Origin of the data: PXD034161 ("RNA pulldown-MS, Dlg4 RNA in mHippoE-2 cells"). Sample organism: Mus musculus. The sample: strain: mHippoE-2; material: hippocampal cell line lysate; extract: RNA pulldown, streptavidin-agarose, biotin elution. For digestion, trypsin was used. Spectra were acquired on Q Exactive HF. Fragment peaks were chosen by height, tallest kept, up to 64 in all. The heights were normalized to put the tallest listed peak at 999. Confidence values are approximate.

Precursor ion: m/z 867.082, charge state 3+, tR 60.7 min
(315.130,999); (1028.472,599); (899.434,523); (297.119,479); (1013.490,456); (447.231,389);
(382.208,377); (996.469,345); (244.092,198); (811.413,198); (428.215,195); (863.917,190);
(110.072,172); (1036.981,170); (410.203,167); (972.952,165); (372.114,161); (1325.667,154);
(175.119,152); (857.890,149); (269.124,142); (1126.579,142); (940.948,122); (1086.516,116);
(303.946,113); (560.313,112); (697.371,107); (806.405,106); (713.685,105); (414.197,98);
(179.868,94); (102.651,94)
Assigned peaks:
m/z 175.12: y1 +R
m/z 447.23: y4 +SGQ
m/z 560.31: y5 +L
m/z 697.37: y6 +H
m/z 811.41: y7 +N
m/z 1013.49: y9 +AM
m/z 1126.58: y10 +L
m/z 1325.67: y12 +AQ
m/z 806.41: y15++ +ASQ
m/z 863.92: y16++ +D
m/z 899.43: y17++ +A
m/z 972.95: y18++ +M(+15.99)
m/z 1036.98: y19++ +Q
m/z 1086.52: y20++ +V
m/z 244.09: b2 +EN
m/z 315.13: b3 +A
m/z 428.22: b4 +L
m/z 996.47: y9-NH3
m/z 940.95: y18-CH4SO++
m/z 1028.47: y19-NH3++
m/z 297.12: b3-H2O
m/z 410.20: b4-H2O
m/z 110.07: imm. H
Peptide: ENALVQM(+15.99)ADASQAQLAMNHLSGQR
ID confidence: confident, 99%
Molecular formula: C105H175N35O38S2 | Calculated mass: 2598.2279 Da | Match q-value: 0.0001 | Source protein: Polypyrimidine tract-binding protein 3 (Ptbp3, Q8BHD7) | Location: 367-390 | Precursor neutral mass: 2598.224 Da | Order not fixed by the main ion series: E1-N2, A10-Q12, A13-Q14, A16-M17, S21-Q23